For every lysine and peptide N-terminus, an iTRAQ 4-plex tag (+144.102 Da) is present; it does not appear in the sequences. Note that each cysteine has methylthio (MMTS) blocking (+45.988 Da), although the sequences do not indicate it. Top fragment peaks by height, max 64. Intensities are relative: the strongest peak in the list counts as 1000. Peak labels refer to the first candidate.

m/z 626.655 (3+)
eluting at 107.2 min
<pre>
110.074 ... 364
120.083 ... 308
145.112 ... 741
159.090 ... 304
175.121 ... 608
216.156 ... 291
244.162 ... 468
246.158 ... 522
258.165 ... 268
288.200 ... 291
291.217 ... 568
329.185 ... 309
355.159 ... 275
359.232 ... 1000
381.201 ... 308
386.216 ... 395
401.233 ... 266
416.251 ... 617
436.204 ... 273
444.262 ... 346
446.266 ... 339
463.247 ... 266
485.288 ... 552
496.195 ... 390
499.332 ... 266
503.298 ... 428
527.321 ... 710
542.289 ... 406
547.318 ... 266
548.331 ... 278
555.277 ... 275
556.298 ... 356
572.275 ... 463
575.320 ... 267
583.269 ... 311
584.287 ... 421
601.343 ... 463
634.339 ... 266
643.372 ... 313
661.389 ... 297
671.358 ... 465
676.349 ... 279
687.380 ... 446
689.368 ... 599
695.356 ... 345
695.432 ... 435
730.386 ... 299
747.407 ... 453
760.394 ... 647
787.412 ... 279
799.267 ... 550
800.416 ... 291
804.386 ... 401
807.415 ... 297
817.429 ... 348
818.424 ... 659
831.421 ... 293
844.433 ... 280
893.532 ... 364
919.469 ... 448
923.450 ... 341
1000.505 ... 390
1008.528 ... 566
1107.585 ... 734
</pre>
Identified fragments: y1 = 175.121, y2 = 246.158, y4 = 446.266, y5 = 575.320, y7 = 747.407, y8 = 818.424, b4 = 503.298, b5 = 689.368, y7-NH3 = 730.386, y8-H2O = 800.416, b4-H2O = 485.288, b5-H2O = 671.358, imm(W) = 159.090, cleaved tag = 145.112
Peptide: AISSWAAQTAATELSAR, 99%
Modifications: only the fixed ones
Formula: C78[13C]3H132N23[15N]O27
Calculated monoisotopic mass: 1876.9765 Da
Explained intensity: 25%
Bond coverage: 8 of 16
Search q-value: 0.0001
Protein match: ABC-type transport auxiliary lipoprotein component domain-containing protein (DN052_15140, A0A2W1KBZ5)
Residues: 203-219
Neutral mass: 1876.943 Da
Residues the ladder does not order: A1-S4, A6-T9, A11-T12, L14-S15

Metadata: The sample was obtained from Acidithiobacillus ferrooxidans ATCC 53993. Recorded for this sample: strain: ATCC 53993; material: cells; itraq mix: control (114), adapted to 100 mM CdSO4 (115), 60 min shock in 75 mM CdSO4 (116). Digest: trypsin. Acquisition instrument: TripleTOF 5600.